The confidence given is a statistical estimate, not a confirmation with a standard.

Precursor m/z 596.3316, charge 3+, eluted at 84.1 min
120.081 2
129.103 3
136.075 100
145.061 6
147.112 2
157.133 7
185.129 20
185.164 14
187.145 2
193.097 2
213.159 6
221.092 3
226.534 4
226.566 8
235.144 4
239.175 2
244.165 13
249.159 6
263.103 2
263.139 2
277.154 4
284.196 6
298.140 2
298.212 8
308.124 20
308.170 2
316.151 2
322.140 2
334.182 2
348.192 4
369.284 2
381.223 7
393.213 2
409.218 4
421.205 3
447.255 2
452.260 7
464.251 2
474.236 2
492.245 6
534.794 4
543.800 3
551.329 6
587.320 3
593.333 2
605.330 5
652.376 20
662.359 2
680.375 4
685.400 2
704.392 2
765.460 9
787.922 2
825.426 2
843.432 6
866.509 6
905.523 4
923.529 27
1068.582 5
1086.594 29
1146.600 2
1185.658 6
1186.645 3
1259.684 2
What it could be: {"LVDTVLDDVKELAQTK": 0.90}
Intensity explained: 8%; Bond coverage: 5 of 15; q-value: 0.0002; From protein: histidine kinase (Ferpe_1800, H9UEB0); Protein positions: 201-216; Protein's organism: Fervidobacterium pennivorans; Observed mass: 1785.973 Da
Ions assigned: 185.164 is a2 | 213.159 is b2 | 129.103 is y1-H2O | 147.112 is y1 | 787.922 is y14(2+) | 1146.600 is y10 | 662.359 is b12-NH3(2+) | 447.255 is y4 | 1259.684 is y11

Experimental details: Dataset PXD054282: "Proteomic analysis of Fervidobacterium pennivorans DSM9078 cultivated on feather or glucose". The biological material was derived from Fervidobacterium pennivorans DSM 9078. Sample details: strain: DSM 9078; genome: CP003260. Peptides were generated by digestion with trypsin. The mass spectrometer was Orbitrap Exploris 480.